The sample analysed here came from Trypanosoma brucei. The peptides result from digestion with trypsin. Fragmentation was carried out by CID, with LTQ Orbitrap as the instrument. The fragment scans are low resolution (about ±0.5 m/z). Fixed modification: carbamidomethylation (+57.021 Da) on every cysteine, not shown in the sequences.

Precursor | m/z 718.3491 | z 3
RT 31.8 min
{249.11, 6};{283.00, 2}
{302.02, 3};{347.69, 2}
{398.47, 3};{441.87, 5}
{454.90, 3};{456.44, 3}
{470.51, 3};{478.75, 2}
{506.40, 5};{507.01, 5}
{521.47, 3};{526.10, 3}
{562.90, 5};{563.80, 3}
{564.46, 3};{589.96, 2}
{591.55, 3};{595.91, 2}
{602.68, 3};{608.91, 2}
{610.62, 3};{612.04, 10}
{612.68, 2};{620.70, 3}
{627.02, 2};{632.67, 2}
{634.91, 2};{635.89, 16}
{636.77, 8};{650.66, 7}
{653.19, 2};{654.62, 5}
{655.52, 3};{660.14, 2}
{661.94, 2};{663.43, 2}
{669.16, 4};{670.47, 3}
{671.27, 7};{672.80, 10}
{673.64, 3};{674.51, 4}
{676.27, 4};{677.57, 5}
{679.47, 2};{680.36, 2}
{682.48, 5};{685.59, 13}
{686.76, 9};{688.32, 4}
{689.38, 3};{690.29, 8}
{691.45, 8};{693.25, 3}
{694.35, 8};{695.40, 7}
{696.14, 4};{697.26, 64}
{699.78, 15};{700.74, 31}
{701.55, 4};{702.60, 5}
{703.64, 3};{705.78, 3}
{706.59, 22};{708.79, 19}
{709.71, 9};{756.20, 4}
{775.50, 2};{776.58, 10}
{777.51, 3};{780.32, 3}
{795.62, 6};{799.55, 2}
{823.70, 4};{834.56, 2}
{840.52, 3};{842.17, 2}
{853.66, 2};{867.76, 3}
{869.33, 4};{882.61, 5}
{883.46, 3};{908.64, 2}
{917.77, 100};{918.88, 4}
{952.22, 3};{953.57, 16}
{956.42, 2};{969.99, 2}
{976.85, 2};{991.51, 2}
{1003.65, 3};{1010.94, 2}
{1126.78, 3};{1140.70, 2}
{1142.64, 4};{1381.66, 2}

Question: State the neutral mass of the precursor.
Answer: The m/z less the proton mass (1.00728), all multiplied by 3, is 2152.025 Da.

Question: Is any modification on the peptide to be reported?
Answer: Yes (oxidation on M1).

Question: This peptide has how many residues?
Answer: 21 residues.

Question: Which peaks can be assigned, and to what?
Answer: 694.35 -> y6; 1381.66 -> y13; 776.58 -> y15(2+) +GL; 840.52 -> y16(2+) +K; 917.77 -> y18(2+) +PG; 612.04 -> y18(3+); 635.89 -> y19(3+) +A; 1003.65 -> y20(2+) +T; 249.11 -> b2 +M(+15.99)T; 1142.64 -> b12

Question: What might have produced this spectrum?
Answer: M(+15.99)TAPGKGLLAADESTGSCSKR
Conf.: 99%
Lower-ranked matches: none

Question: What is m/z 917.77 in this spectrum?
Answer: The annotation at m/z 917.77 is y18(2+), which stands for the last 18 residues (PGKGLLAADESTGSCSKR), charge 2+.

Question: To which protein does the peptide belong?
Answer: Fructose-bisphosphate aldolase, glycosomal (ALD, P07752), residues 33 to 53.

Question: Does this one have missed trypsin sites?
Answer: Count: 2. Location: after K6 and K20.